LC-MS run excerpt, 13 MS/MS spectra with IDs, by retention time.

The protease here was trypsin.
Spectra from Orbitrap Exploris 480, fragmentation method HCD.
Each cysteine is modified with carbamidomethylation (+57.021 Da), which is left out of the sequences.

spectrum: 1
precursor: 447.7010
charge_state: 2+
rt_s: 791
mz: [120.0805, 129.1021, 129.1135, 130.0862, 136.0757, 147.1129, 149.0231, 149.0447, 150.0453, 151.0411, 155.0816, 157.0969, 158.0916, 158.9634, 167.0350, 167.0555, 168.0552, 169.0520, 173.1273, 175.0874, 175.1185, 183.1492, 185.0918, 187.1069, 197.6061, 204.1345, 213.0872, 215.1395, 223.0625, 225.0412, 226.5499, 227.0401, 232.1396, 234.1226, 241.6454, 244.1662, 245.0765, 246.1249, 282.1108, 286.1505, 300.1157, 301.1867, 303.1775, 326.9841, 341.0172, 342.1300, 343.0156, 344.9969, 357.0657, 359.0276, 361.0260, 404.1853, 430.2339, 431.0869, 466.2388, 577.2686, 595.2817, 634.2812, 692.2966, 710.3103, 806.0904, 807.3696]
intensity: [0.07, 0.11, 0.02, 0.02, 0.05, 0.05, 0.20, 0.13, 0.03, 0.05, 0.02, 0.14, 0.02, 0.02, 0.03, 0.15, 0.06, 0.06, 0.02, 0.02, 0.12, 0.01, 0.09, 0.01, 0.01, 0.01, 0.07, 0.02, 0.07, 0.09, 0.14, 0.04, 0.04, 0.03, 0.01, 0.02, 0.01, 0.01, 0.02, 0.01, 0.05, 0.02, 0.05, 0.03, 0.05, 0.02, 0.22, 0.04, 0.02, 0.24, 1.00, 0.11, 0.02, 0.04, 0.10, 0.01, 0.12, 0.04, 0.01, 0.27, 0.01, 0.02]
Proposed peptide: SPDEYAGR, 99%
Modifications: none
Molecular formula: C37H55N11O15
Precursor error: -0.5 ppm
Intensity explained: 28%
Order not fixed by the main ion series: none
Fragment matches:
- 175.1185: y1
- 232.1396: y2
- 303.1775: y3
- 466.2388: y4
- 595.2817: y5
- 710.3103: y6
- 807.3696: y7
- 404.1853: y7 2+
- 185.0918: b2
- 300.1157: b3
- 158.0916: y1-NH3
- 286.1505: y3-NH3
- 577.2686: y5-H2O
- 692.2966: y6-H2O
- 282.1108: b3-H2O
- 157.0969: a2
- 342.1300: internal PDE
- 129.1135: Imm-R
- 136.0757: Imm-Y

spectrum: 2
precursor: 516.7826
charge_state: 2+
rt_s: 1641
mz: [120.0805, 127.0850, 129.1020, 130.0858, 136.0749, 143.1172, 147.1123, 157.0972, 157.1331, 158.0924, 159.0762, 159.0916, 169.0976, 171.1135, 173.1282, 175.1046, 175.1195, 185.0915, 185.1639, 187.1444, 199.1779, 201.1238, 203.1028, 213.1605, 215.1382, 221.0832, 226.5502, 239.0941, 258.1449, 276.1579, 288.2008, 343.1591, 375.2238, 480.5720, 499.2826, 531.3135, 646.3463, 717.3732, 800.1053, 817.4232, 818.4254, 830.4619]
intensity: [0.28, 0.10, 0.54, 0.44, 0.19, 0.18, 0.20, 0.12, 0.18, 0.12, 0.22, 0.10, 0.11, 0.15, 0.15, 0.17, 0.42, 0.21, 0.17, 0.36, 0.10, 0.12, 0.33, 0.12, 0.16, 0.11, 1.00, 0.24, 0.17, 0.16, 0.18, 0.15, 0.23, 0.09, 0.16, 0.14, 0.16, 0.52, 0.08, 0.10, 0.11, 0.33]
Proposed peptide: TTIADGVVEK, 99%
Modifications: none
Molecular formula: C44H77N11O17
Precursor error: +0.7 ppm
Intensity explained: 41%
Order not fixed by the main ion series: G6-V7
Fragment matches:
- 147.1123: y1
- 276.1579: y2
- 375.2238: y3
- 531.3135: y5
- 646.3463: y6
- 717.3732: y7
- 830.4619: y8
- 203.1028: b2
- 129.1020: y1-H2O
- 130.0858: y1-NH3
- 258.1449: y2-H2O
- 185.0915: b2-H2O
- 175.1046: a2
- 343.1591: internal ADGV

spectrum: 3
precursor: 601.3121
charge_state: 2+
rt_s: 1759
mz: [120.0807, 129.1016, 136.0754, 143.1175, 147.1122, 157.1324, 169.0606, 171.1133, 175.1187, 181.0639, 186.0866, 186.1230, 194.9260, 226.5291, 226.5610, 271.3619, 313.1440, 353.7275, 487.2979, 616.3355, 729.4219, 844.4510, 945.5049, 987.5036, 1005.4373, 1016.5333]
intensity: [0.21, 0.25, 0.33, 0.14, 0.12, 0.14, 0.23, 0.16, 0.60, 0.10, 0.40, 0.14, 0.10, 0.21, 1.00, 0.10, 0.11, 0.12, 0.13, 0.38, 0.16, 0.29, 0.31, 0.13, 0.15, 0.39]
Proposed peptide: GQATDIEIQAR, 99%
Modifications: none
Molecular formula: C49H84N16O19
Precursor error: -0.2 ppm
Intensity explained: 45%
Order not fixed by the main ion series: G1-Q2, I8-A10
Fragment matches:
- 175.1187: y1
- 487.2979: y4
- 616.3355: y5
- 729.4219: y6
- 844.4510: y7
- 945.5049: y8
- 1016.5333: y9
- 186.0866: b2
- 169.0606: b2-NH3

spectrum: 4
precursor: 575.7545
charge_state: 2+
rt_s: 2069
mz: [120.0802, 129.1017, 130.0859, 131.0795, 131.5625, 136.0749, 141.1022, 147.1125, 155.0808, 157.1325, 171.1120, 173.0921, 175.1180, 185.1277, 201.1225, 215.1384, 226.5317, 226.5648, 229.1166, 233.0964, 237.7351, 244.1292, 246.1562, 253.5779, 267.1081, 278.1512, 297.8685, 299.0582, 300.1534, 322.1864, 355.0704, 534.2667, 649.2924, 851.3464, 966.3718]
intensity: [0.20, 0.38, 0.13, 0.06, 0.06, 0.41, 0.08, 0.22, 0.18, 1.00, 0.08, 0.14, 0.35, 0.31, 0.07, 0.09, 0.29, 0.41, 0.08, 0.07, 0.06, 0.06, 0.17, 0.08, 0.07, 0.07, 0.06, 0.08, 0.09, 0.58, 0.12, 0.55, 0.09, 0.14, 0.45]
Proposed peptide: ALDSDDPDFR, 99%
Modifications: none
Molecular formula: C48H71N13O20
Precursor error: +0.5 ppm
Intensity explained: 54%
Order not fixed by the main ion series: A1-L2, S4-D5, P7-D8
Fragment matches:
- 175.1180: y1
- 322.1864: y2
- 534.2667: y4
- 649.2924: y5
- 851.3464: y7
- 966.3718: y8
- 185.1277: b2
- 300.1534: b3
- 157.1325: a2
- 201.1225: internal LD-CO
- 229.1166: internal LD
- 120.0802: Imm-F

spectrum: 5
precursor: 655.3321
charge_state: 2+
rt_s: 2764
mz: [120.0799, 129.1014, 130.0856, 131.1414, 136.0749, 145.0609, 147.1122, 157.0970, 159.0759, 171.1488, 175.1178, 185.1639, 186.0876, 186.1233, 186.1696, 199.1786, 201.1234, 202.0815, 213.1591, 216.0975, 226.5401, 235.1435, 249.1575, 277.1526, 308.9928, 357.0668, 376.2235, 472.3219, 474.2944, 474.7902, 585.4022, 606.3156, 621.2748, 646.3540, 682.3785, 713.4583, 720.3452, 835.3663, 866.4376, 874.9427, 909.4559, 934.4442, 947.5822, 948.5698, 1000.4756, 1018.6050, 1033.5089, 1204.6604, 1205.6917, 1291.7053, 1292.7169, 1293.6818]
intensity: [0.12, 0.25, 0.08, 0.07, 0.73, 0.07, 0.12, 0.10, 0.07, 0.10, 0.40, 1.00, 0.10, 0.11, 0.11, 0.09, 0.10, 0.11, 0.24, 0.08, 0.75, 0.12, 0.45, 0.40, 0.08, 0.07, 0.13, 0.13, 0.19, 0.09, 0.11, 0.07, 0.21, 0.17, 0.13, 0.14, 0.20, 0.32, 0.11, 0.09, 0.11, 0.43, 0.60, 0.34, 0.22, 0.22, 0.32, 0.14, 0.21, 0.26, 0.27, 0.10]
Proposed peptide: IYVVDVGTQCR, 99%
Modifications: only the fixed ones
Molecular formula: C56H92N16O18S
Precursor error: +0.0 ppm
Intensity explained: 32%
Order not fixed by the main ion series: I1-Y2, G7-C10
Fragment matches:
- 175.1178: y1
- 621.2748: y5
- 720.3452: y6
- 835.3663: y7
- 934.4442: y8
- 1033.5089: y9
- 277.1526: b2
- 376.2235: b3
- 249.1575: a2
- 136.0749: Imm-Y

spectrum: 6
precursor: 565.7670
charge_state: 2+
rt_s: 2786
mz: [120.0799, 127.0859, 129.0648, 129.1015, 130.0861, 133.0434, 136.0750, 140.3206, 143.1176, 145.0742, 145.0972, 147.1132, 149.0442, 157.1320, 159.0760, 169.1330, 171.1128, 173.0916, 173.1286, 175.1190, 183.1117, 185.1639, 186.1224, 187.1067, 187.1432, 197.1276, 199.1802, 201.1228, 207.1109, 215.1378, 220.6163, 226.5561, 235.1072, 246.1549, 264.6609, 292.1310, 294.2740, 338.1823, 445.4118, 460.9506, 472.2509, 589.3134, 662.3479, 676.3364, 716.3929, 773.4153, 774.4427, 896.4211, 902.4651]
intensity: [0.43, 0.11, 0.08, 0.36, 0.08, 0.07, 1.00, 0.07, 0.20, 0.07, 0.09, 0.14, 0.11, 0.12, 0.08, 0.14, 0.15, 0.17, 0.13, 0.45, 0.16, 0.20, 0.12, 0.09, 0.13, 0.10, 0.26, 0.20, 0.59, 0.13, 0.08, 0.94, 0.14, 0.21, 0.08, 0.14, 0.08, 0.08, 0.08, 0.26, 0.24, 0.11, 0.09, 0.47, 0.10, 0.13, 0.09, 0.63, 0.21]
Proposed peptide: AYGYGFPEAR, 99%
Modifications: none
Molecular formula: C53H71N13O15
Precursor error: +0.2 ppm
Intensity explained: 42%
Order not fixed by the main ion series: A1-Y2, G5-F6, P7-E8
Fragment matches:
- 175.1190: y1
- 246.1549: y2
- 472.2509: y4
- 676.3364: y6
- 896.4211: y8
- 235.1072: b2
- 292.1310: b3
- 207.1109: a2
- 120.0799: Imm-F
- 136.0750: Imm-Y

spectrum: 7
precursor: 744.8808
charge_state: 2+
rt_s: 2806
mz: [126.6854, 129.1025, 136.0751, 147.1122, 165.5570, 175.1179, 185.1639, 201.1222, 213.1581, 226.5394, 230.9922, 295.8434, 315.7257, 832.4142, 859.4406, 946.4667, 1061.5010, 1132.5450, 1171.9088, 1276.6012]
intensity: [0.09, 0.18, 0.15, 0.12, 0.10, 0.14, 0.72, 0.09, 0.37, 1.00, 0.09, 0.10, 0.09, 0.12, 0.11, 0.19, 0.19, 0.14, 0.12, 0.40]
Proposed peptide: VLGSADSLNQDLEK, 90%
Modifications: none
Molecular formula: C62H105N17O25
Precursor error: +0.2 ppm
Intensity explained: 56%
Order not fixed by the main ion series: V1-L2, G3-S4, L8-E13
Fragment matches:
- 147.1122: y1
- 859.4406: y7
- 946.4667: y8
- 1061.5010: y9
- 1132.5450: y10
- 1276.6012: y12
- 213.1581: b2
- 129.1025: y1-H2O
- 185.1639: a2
- 201.1222: internal SL

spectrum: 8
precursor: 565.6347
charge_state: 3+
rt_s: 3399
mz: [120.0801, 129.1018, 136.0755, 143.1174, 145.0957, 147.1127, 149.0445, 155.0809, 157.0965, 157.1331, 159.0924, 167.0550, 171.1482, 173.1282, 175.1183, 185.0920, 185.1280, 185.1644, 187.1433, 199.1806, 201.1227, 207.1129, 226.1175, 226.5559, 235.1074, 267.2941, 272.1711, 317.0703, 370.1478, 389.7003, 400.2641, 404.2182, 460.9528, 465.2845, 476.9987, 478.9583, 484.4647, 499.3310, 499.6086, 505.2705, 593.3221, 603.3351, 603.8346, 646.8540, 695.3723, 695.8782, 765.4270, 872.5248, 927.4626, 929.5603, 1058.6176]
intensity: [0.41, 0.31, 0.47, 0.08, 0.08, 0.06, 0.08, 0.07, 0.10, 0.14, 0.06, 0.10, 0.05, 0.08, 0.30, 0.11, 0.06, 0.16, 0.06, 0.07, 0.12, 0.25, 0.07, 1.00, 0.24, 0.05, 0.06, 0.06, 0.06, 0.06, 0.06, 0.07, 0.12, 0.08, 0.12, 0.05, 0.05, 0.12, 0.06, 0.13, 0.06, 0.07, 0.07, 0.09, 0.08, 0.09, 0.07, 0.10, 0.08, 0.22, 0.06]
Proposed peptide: YAAPSFEGPYIVKPR, 99%
Modifications: none
Molecular formula: C81H119N19O21
Precursor error: -0.3 ppm
Intensity explained: 42%
Order not fixed by the main ion series: Y1-A2, P9-I11
Fragment matches:
- 175.1183: y1
- 272.1711: y2
- 400.2641: y3
- 499.3310: y4
- 872.5248: y7
- 929.5603: y8
- 465.2845: y8 2+
- 1058.6176: y9
- 603.3351: y10 2+
- 646.8540: y11 2+
- 695.3723: y12 2+
- 235.1074: b2
- 207.1129: a2
- 120.0801: Imm-F
- 136.0755: Imm-Y
- 603.8346: y10 2+ isotope
- 695.8782: y12 2+ isotope

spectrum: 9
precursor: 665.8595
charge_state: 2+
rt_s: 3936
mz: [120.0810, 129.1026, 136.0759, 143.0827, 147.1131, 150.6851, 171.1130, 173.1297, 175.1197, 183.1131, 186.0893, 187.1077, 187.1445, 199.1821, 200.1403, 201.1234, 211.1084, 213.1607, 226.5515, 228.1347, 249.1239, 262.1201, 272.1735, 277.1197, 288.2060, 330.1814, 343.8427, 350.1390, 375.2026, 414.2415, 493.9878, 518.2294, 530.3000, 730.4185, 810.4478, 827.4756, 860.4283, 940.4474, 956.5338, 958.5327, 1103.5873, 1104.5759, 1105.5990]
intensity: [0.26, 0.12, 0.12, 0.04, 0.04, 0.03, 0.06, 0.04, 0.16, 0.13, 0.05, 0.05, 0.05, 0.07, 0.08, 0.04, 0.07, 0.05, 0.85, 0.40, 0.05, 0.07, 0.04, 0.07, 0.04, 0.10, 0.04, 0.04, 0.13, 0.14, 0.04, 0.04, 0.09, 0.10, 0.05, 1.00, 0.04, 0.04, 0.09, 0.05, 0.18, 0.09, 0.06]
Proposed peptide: LNFEPSLGNAIR, 99%
Modifications: none
Molecular formula: C59H95N17O18
Precursor error: +0.3 ppm
Intensity explained: 61%
Order not fixed by the main ion series: L1-N2, S6-L7, G8-A10
Fragment matches:
- 175.1197: y1
- 288.2060: y2
- 530.3000: y5
- 730.4185: y7
- 827.4756: y8
- 414.2415: y8 2+
- 1103.5873: y10
- 228.1347: b2
- 375.2026: b3
- 810.4478: y8-NH3
- 211.1084: b2-NH3
- 200.1403: a2
- 171.1130: internal LG
- 173.1297: internal SL-CO
- 183.1131: internal SL-H2O
- 186.0893: internal NA
- 201.1234: internal SL
- 249.1239: internal FE-CO
- 262.1201: internal NF
- 277.1197: internal FE
- 120.0810: Imm-F

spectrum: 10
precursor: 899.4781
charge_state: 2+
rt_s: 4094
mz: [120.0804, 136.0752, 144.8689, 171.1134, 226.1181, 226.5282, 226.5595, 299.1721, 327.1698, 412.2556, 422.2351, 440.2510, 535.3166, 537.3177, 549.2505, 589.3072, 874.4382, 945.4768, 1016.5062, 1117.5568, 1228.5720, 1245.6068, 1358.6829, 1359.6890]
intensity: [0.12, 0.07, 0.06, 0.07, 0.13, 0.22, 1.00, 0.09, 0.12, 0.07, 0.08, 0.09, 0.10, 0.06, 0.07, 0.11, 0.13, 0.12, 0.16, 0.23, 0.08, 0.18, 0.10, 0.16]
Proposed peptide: TPGALLQTAAGLDNVSGGR, 90%
Modifications: none
Molecular formula: C75H128N24O27
Precursor error: +2.0 ppm
Intensity explained: 56%
Order not fixed by the main ion series: T1-A4, G11-D13, N14-R19
Fragment matches:
- 589.3072: y6
- 874.4382: y9
- 945.4768: y10
- 1016.5062: y11
- 1117.5568: y12
- 1245.6068: y13
- 1358.6829: y14
- 327.1698: b4
- 440.2510: b5
- 1228.5720: y13-NH3
- 422.2351: b5-H2O
- 535.3166: b6-H2O
- 171.1134: a2
- 299.1721: a4
- 412.2556: a5
- 226.1181: internal PGA
- 1359.6890: y14 isotope

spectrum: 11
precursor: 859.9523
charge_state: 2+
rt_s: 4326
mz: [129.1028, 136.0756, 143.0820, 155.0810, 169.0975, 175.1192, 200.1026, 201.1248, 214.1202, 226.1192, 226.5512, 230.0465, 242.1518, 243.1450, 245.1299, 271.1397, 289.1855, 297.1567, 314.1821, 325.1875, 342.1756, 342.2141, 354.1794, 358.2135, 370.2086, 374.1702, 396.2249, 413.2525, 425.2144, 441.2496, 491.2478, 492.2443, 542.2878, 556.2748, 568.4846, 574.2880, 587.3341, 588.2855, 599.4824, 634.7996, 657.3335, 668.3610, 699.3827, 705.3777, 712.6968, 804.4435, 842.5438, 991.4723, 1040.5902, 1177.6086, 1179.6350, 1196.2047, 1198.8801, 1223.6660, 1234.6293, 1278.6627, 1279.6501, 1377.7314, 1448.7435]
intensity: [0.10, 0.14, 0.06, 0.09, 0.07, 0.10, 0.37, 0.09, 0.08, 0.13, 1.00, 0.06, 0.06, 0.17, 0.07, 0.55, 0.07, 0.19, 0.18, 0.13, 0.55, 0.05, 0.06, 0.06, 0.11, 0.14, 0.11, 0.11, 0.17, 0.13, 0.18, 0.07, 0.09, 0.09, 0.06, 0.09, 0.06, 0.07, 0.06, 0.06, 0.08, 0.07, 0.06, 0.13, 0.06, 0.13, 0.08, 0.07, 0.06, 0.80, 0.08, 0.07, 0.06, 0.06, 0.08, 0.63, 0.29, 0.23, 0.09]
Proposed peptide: AGAAAVTPFEVTISDAAK, 99%
Modifications: none
Molecular formula: C76H123N19O26
Precursor error: +0.8 ppm
Intensity explained: 56%
Order not fixed by the main ion series: A1-A3, P8-E10, T12-I13, S14-D15, A16-K18
Fragment matches:
- 289.1855: y3
- 491.2478: y5
- 705.3777: y7
- 804.4435: y8
- 1177.6086: y11
- 1278.6627: y12
- 1377.7314: y13
- 1448.7435: y14
- 200.1026: b3
- 271.1397: b4
- 342.1756: b5
- 441.2496: b6
- 542.2878: b7
- 129.1028: y1-H2O
- 201.1248: y2-NH3
- 243.1450: a4
- 314.1821: a5
- 413.2525: a6
- 143.0820: internal AA
- 214.1202: internal AAA
- 242.1518: internal AAV
- 245.1299: internal PF
- 374.1702: internal PFE
- 574.2880: internal PFEVT

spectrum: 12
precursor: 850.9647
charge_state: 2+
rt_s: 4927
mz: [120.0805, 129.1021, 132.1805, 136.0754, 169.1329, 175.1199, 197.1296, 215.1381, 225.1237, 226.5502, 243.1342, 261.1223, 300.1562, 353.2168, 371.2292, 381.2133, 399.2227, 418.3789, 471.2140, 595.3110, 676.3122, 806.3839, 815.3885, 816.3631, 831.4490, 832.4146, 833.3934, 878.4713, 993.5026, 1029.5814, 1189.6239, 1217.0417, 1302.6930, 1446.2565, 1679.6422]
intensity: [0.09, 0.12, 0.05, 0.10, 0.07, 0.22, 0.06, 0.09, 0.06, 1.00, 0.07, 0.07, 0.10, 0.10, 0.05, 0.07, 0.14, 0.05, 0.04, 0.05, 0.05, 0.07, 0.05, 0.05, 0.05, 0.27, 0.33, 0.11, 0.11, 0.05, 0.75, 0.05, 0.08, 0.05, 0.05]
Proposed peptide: EIGVIPVDSSFSPVVR, 90%
Modifications: none
Molecular formula: C77H125N19O24
Precursor error: +0.2 ppm
Intensity explained: 45%
Order not fixed by the main ion series: E1-I2, P6-V7, S9-V15
Fragment matches:
- 175.1199: y1
- 878.4713: y8
- 993.5026: y9
- 1189.6239: y11
- 595.3110: y11 2+
- 1302.6930: y12
- 243.1342: b2
- 300.1562: b3
- 399.2227: b4
- 225.1237: b2-H2O
- 381.2133: b4-H2O
- 215.1381: a2
- 371.2292: a4
- 169.1329: internal PV-CO
- 197.1296: internal PV
- 120.0805: Imm-F

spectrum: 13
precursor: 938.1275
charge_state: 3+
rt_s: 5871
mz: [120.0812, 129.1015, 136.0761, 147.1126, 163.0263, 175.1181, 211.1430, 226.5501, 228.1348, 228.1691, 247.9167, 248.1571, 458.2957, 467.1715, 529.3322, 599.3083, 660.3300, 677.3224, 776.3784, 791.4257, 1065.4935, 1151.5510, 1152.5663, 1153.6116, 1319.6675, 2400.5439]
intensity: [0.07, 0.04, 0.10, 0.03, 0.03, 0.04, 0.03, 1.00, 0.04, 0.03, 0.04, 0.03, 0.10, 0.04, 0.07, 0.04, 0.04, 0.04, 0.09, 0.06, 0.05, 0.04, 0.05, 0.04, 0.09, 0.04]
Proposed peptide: YSTDPIVSSDIVTDPASCIFDAPLTK, 90%
Modifications: only the fixed ones
Molecular formula: C124H194N28O44S
Precursor error: +2.9 ppm
Intensity explained: 38%
Order not fixed by the main ion series: Y1-D4, P5-I6, S8-D10, I11-D14, P15-I19, F20-D21, P23-L24
Fragment matches:
- 147.1126: y1
- 248.1571: y2
- 458.2957: y4
- 529.3322: y5
- 791.4257: y7
- 1319.6675: y12
- 660.3300: y12 2+
- 467.1715: b4
- 677.3224: b6
- 776.3784: b7
- 1065.4935: b10
- 129.1015: y1-H2O
- 120.0812: Imm-F
- 136.0761: Imm-Y